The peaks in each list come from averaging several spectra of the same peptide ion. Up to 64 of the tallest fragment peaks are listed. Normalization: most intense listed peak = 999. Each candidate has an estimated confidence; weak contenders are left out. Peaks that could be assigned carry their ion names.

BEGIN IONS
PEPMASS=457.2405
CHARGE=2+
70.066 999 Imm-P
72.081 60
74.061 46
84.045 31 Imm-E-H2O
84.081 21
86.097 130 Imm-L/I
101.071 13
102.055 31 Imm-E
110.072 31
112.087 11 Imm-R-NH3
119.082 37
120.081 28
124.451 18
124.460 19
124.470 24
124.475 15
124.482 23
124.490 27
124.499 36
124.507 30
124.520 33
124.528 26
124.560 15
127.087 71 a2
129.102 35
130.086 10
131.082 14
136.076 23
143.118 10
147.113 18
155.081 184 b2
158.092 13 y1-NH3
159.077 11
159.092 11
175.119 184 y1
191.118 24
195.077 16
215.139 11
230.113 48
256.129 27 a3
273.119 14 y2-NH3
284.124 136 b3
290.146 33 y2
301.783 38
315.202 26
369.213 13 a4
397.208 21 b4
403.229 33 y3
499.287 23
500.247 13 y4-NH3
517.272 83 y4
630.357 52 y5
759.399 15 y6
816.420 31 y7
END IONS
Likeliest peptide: PGELNIDR (99%)
Chemical formula: C38H64N12O14 | Cleavages seen: 7 of 7 | Protein match: DNA topoisomerase 1 (topA, P06612) | Stretches of unproven order: none

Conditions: Organism of origin: Escherichia coli. The fragments were produced by HCD.